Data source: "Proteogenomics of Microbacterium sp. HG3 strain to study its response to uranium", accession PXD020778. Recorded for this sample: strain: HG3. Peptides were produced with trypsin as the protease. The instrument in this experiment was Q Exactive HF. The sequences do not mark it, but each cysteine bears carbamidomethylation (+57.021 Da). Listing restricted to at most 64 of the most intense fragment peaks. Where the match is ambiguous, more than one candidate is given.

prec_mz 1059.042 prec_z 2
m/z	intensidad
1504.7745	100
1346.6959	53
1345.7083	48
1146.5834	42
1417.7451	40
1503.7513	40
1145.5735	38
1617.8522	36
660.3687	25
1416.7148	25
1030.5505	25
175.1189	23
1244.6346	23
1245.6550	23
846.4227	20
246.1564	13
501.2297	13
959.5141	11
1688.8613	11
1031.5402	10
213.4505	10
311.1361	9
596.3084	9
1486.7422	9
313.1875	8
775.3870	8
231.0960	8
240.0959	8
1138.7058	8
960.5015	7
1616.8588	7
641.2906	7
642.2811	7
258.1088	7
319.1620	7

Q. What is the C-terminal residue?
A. R, arginine.

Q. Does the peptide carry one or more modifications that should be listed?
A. No, there is none to report.

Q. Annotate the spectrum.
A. 1345.7083 is y13, 1146.5834 is y11 M+1, 1503.7513 is y15, 1145.5735 is y11, 660.3687 is y6, 1416.7148 is y14, 1030.5505 is y10, 175.1189 is y1, 1244.6346 is y12, 846.4227 is y8, 246.1564 is y2, 501.2297 is b5, 959.5141 is y9, 596.3084 is b6-H2O, 1486.7422 is y15-NH3, 313.1875 is int. QAL, 775.3870 is y7, 231.0960 is int. TE, 240.0959 is int. EQ-H2O, 1616.8588 is y16, 258.1088 is int. EQ

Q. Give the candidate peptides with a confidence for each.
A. {"ATEQALSATVDALADSEVVAR": 0.99}

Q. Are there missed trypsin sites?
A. There are none.

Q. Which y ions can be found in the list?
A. y1, y2, y6, y7, y8, y9, y10, y11, y12, y13, y14, y15 and y16.